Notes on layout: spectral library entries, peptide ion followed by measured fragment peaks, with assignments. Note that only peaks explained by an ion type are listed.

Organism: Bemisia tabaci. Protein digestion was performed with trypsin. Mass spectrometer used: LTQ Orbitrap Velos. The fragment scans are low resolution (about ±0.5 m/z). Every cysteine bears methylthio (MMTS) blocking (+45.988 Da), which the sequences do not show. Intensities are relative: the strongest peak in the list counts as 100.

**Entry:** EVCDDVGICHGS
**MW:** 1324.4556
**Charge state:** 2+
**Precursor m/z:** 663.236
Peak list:
449.25  36.0 <y4>
450.32  12.0 <y4 M+1>
544.16  2.0 <y5-H2O>
549.23  8.8 <y10 2+>
562.22  10.8 <y5>
563.23  4.2 <y5 M+1>
590.13  52.8 <b5-H2O>
591.14  3.8 <b5-H2O M+1>
601.26  3.8 <y6-H2O>
608.17  3.2 <b5>
619.20  100.0 <y6>
620.22  11.0 <y6 M+1>
653.99  18.8 <p-H2O 2+>
689.19  18.8 <b6-H2O>
690.18  4.2 <b6-H2O M+1>
707.18  7.9 <b6>
708.09  2.6 <b6 M+1>
718.24  16.8 <y7>
719.29  2.9 <y7 M+1>
746.26  23.8 <b7-H2O>
747.25  3.8 <b7-H2O M+1>
833.31  8.6 <y8>
834.36  2.0 <y8 M+1>
859.27  16.6 <b8-H2O>
860.36  3.3 <b8-H2O M+1>
877.29  7.9 <b8>
878.35  2.9 <b8 M+1>
948.29  8.8 <y9>
1097.25  27.5 <y10>
1098.25  7.0 <y10 M+1>
ID confidence: almost certain, 99%